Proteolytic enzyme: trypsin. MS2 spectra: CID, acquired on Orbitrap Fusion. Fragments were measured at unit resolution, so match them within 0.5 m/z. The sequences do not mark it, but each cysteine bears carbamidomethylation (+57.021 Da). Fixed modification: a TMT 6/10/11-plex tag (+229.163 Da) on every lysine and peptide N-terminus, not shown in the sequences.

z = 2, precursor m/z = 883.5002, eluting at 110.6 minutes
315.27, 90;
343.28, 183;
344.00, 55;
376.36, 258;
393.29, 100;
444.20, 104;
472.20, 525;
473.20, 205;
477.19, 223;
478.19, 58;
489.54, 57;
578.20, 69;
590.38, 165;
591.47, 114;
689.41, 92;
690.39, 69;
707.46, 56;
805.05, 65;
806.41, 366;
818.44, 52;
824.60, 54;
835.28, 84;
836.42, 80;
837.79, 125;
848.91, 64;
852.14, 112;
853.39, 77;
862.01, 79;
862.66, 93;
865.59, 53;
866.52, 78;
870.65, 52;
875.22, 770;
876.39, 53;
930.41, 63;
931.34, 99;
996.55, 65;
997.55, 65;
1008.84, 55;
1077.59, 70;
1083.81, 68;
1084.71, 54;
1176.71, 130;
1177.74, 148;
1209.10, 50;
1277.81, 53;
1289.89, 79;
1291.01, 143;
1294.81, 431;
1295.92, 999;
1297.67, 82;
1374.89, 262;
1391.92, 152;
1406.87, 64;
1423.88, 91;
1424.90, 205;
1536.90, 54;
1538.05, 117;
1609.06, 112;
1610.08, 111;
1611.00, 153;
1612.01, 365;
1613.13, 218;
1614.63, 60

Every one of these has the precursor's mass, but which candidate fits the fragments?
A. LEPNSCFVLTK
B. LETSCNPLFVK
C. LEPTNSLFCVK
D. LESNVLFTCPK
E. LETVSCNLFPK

LEPNSCFVLTK, choice A. Matched b and y ions: 15 for A, 5 for B, 5 for C, 6 for D and 6 for E.

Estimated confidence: confident, 99%
Explained peaks:
  472.20 b2
  1294.81 y9
  376.36 y1
  477.19 y2
  473.20 b2 13C
  343.28 b1
  590.38 y3
  1176.71 b8
  444.20 a2
  689.41 y4
  1423.88 y10
  315.27 a1
  1289.89 b9
  1077.59 b7
  1083.81 y7
  996.55 y6
  1406.87 y10-NH3
  930.41 b6
  478.19 y2 13C
  1084.71 y7 13C
  1277.81 y9-NH3
  818.44 y5-H2O